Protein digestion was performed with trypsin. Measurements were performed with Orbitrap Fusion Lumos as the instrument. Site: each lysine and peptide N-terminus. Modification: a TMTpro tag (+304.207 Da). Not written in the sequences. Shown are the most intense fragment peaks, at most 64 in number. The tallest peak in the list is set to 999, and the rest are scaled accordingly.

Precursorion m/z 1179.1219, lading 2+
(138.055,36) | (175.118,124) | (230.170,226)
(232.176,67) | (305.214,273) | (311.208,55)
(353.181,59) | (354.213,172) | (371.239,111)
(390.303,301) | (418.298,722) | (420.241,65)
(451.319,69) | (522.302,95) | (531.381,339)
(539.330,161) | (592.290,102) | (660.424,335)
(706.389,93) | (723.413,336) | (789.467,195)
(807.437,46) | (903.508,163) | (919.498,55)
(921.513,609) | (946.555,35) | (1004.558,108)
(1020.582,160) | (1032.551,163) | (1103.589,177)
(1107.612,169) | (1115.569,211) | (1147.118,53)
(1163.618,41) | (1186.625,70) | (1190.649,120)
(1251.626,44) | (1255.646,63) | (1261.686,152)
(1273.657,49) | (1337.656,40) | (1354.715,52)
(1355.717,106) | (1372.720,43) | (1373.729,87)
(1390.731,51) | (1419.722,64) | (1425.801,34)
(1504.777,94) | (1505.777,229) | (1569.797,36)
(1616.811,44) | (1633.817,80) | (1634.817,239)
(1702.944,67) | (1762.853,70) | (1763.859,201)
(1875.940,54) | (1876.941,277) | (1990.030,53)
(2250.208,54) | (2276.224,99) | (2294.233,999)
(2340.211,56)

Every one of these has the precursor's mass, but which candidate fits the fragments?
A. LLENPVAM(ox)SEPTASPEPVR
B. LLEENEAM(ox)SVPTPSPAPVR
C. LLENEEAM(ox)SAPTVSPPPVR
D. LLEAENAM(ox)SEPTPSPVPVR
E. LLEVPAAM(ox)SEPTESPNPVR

Choice B (LLEENEAM(ox)SVPTPSPAPVR). For the b and y ions, the match counts are 5 for A, 16 for B, 12 for C, 6 for D and 5 for E.

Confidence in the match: 0.99
Fragment matches: 175.118 [y1] | 305.214 [cleaved tag] | 353.181 [int. PSPA] | 354.213 [y3-NH3] | 371.239 [y3] | 390.303 [a1] | 418.298 [b1] | 522.302 [y5-NH3] | 531.381 [b2] | 539.330 [y5] | 660.424 [b3] | 706.389 [y7-NH3] | 723.413 [y7] | 789.467 [b4] | 807.437 [y8-NH3] | 903.508 [b5] | 921.513 [y9] | 1004.558 [a6] | 1020.582 [y10] | 1032.551 [b6] | 1103.589 [b7] | 1107.612 [y11] | 1147.118 [prec-CH4SO 2+] | 1186.625 [b8-CH4SO] | 1190.649 [y12-CH4SO] | 1261.686 [y13-CH4SO] | 1273.657 [b9-CH4SO] | 1337.656 [b9] | 1372.720 [b10-CH4SO] | 1390.731 [y14-CH4SO] | 1504.777 [y15-CH4SO] | 1616.811 [b12-H2O] | 1633.817 [y16-CH4SO] | 1634.817 [b12] | 1762.853 [y17-CH4SO] | 1875.940 [y18-CH4SO]